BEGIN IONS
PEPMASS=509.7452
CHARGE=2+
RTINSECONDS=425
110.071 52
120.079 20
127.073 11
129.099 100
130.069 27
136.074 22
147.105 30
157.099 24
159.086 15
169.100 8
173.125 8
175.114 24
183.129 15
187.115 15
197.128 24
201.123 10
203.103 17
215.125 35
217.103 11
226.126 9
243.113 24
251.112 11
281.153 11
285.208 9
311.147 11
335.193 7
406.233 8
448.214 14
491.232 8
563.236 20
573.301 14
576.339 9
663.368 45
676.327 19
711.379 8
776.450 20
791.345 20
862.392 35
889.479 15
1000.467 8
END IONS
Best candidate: GVADIDSEGR
Match probability: 0.99
PTMs: none; Molecular formula: C40H67N13O18; Precursor error: +3.1 ppm; Explained intensity: 17%; Bonds covered: 5 of 9; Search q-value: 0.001; Residues the ladder does not order: G1-V2, S7-R10
Peak labels:
448.214 y4
563.236 y5
676.327 y6
791.345 y7
862.392 y8
157.099 b2

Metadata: Enzymatic digestion was performed using trypsin.